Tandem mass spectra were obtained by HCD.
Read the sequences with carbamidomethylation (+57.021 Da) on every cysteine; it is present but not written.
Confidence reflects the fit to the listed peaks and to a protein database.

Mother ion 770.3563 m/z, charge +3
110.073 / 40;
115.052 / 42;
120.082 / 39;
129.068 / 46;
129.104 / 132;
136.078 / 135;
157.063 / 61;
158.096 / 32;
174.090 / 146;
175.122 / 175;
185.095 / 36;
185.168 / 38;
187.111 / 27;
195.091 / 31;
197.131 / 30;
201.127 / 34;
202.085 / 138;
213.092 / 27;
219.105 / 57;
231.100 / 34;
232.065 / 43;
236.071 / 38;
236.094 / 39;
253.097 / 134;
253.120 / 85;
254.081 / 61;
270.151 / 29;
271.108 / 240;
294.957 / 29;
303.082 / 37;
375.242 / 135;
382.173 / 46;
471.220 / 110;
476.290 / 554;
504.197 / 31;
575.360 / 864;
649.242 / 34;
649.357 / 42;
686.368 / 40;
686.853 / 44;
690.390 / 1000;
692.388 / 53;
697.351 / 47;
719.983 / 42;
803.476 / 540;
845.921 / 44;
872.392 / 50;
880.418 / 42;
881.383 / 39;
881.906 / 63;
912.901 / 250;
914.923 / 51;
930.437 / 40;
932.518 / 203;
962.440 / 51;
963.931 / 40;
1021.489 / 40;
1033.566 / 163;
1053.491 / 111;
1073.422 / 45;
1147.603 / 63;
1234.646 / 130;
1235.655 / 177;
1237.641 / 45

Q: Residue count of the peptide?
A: Length: 20 residues.

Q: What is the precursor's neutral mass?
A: 2308.047 Da, which is the difference m/z − 1.00728 multiplied by 3.

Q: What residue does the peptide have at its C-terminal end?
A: Arginine, R.

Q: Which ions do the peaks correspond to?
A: 175.12 is y1+; 375.24 is y3+; 476.29 is y4+; 575.36 is y5+; 690.39 is y6+; 803.48 is y7+; 932.52 is y8+; 1033.57 is y9+; 1147.60 is y10+; 1234.65 is y11+; 158.10 is y1-NH3+; 174.09 is SN-CO internal; 195.09 is GH internal; 201.13 is VT internal; 202.09 is SN internal; 213.09 is TE-H2O internal; 231.10 is TE internal; 110.07 is immonium H; 1235.66 is y11+ isotope

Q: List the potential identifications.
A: SCIVCNM[Oxidation]GHSNTEIDVTSLR (confidence 0.98)

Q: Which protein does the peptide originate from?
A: S-adenosylhomocysteine hydrolase-like protein 1 (AHCYL1, O43865), residues 391 to 410.